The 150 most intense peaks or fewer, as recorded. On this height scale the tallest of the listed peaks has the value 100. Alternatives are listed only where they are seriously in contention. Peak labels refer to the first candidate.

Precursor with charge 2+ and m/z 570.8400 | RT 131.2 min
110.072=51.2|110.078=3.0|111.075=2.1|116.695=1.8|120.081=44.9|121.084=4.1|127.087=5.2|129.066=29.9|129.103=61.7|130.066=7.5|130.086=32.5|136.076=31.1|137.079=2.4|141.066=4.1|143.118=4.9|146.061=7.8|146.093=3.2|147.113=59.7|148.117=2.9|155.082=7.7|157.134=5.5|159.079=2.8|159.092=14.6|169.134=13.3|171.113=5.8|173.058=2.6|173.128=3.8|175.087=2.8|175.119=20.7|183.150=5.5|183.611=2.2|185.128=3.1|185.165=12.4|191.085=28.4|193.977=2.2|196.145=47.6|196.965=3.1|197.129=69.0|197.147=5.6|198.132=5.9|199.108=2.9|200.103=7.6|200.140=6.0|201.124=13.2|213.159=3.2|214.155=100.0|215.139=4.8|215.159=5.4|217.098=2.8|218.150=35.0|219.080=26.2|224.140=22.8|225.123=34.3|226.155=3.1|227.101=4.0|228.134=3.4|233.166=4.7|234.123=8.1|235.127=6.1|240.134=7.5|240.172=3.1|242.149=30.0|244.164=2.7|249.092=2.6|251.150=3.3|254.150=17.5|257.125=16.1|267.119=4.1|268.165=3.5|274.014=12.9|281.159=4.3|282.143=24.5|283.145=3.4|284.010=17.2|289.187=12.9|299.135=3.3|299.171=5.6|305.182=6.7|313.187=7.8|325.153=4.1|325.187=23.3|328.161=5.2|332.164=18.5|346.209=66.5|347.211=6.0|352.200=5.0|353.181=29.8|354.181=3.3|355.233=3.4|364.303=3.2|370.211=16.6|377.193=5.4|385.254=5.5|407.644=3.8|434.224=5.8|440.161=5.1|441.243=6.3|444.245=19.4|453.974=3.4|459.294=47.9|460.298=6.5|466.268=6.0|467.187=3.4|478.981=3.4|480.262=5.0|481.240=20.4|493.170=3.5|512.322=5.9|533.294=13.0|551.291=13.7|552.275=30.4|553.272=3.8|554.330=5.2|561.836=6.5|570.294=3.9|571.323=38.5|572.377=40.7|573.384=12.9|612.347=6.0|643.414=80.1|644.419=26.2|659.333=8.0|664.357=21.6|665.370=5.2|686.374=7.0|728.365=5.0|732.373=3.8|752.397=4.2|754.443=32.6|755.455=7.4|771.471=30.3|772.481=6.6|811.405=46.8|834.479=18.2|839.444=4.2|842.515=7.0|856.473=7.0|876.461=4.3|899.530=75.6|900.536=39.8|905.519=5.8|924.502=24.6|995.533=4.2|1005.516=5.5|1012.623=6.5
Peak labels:
m/z 129.066: int GA
m/z 129.103: y1-H2O
m/z 130.086: y1-NH3
m/z 143.118: int LG-CO
m/z 147.113: y1
m/z 148.117: y1 isotope
m/z 157.134: int AL-CO
m/z 171.113: int LG
m/z 185.128: int AL
m/z 200.103: int AQ
m/z 200.140: y2-H2O
m/z 201.124: y2-NH3
m/z 214.155: a2
m/z 215.159: a2 isotope
m/z 218.150: y2
m/z 224.140: b2-H2O
m/z 225.123: b2-NH3
m/z 242.149: b2
m/z 257.125: int GAQ
m/z 281.159: b3-H2O
m/z 282.143: b3-NH3
m/z 283.145: b3-NH3 isotope
m/z 289.187: y3
m/z 299.171: b3
m/z 313.187: int QAL
m/z 328.161: int GAQA
m/z 346.209: y4
m/z 347.211: y4 isotope
m/z 352.200: b4-H2O
m/z 353.181: b4-NH3
m/z 354.181: b4-NH3 isotope
m/z 355.233: int ALLG
m/z 370.211: b4
m/z 459.294: y5
m/z 460.298: y5 isotope
m/z 480.262: b5-H2O
m/z 481.240: b5-NH3
m/z 551.291: b6-H2O
m/z 552.275: b6-NH3
m/z 561.836: p-H2O++
m/z 643.414: y7
m/z 644.419: y7 isotope
m/z 665.370: b7-NH3
m/z 754.443: y8-NH3
m/z 771.471: y8
m/z 772.481: y8 isotope
m/z 834.479: b9-H2O
m/z 842.515: y9
m/z 899.530: y10
m/z 900.536: y10 isotope
m/z 905.519: b10-H2O
m/z 1012.623: y11
Best match: QLGAQALLGAAK
How sure: high
Formula: C50H89N15O15
Calculated mass: 1139.6663 Da
Precursor error: -0.7 ppm
Share of listed intensity explained: 54%
Bond coverage: 10 of 11
From protein: Pyrroline-5-carboxylate reductase 2 (PYCR2, Q96C36)
Taxon: Homo sapiens
Order taken from the database: A6-L7

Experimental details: The sample was prepared from Homo sapiens. Sample conditions: strain: HEK293T; material: cells; method: Q Exactive, data-dependent MS/MS. The data were collected using HCD fragmentation.